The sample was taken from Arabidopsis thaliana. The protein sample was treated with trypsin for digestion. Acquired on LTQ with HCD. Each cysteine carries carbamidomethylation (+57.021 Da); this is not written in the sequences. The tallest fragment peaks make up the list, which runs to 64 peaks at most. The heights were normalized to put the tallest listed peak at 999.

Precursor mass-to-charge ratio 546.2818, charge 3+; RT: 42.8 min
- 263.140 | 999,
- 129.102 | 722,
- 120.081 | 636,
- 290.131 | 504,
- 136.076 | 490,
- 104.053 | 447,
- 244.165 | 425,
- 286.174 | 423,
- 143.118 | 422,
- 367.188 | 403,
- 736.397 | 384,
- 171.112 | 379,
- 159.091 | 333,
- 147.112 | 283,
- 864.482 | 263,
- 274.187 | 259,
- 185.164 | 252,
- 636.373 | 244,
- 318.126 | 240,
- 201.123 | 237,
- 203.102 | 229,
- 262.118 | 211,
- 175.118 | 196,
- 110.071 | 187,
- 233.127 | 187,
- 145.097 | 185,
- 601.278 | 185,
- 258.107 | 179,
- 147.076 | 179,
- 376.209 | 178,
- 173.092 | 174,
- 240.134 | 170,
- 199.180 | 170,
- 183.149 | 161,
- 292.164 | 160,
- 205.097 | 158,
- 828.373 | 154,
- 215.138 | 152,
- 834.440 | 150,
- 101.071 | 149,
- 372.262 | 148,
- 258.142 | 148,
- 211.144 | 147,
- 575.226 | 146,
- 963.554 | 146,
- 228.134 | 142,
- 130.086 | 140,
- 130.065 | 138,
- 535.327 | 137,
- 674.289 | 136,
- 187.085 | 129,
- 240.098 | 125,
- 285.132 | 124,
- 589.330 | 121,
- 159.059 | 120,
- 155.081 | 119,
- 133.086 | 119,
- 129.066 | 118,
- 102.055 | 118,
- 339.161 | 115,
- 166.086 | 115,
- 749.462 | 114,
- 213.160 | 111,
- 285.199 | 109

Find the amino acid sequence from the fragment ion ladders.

The neutral mass is 1635.824 Da for the 3+ precursor at m/z 546.2818.

From a start of water plus a proton (19.018), the y ions read from the C-terminal end:
y1 147.112: +128.094 = K
y2 244.165: +97.053 = P
y3 372.262: +128.097 = K
y4 535.327: +163.065 = Y
y5 636.373: +101.046 = T
y6 749.462: +113.089 = L/I
y7 864.482: +115.020 = D
y8 963.554: +99.072 = V
What is left from the last y ion to MH+: 673.28 = residues not identified by this step

The b ladder begins at 1.007 (a proton) and is read from the N-terminus:
b2 318.126: +317.119 = a gap that may be M + W (this step gives no order)
b4 575.226: +257.100 = a gap that may be A + W, or C(+57.02) + P, or E + Q (this step gives no order)
b5 674.289: +99.063 = V

Reading, N- to C-terminus: [gap 317.119][gap 257.100]VVDLTYKPK (unresolved stretches are given as masses). L = Leu or Ile.

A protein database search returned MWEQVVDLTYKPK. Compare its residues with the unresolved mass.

MW weighs 317.120, for the gap of 317.119.
EQ weighs 257.101, for the gap of 257.100.
Its calculated mass is 1635.833 Da, and the precursor gives 1635.824.

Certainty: 90%
Assigned peaks: [(147.11, "y1"), (244.17, "y2"), (372.26, "y3"), (535.33, "y4"), (636.37, "y5"), (749.46, "y6"), (864.48, "y7"), (963.55, "y8"), (318.13, "b2"), (575.23, "b4"), (674.29, "b5"), (129.10, "y1-H2O"), (130.09, "y1-NH3"), (290.13, "a2"), (101.07, "imm Q"), (102.06, "imm E"), (104.05, "imm M"), (136.08, "imm Y"), (159.09, "imm W")]